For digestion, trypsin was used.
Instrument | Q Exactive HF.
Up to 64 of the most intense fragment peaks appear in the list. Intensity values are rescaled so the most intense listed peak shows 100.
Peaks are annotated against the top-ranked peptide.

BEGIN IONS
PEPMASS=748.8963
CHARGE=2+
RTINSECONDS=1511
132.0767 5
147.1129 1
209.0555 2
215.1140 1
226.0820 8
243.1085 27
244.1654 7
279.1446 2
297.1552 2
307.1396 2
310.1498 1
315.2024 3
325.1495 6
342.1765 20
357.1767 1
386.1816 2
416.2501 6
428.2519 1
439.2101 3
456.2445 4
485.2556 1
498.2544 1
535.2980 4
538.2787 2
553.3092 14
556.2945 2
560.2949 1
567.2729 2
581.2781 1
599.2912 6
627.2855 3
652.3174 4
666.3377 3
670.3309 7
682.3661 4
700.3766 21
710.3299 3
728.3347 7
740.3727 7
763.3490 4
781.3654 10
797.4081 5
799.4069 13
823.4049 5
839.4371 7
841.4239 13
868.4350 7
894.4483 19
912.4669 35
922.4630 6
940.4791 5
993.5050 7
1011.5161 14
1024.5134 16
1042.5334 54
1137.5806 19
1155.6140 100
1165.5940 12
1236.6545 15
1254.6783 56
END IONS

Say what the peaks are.
147.1129 (y1); 244.1654 (y2); 315.2024 (y3); 416.2501 (y4); 553.3092 (y5); 700.3766 (y6); 1042.5334 (y9); 1155.6140 (y10); 1254.6783 (y11); 243.1085 (b2); 342.1765 (b3); 797.4081 (b7); 535.2980 (y5-H2O); 682.3661 (y6-H2O); 1024.5134 (y9-H2O); 226.0820 (b2-NH3); 325.1495 (b3-NH3); 567.2729 (b5-NH3); 215.1140 (a2); 310.1498 (internal-HTA); 357.1767 (internal-LEN); 386.1816 (internal-FHT); 456.2445 (internal-VLEN)

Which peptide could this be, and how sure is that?
1) NQVLENVFHTAPK, very high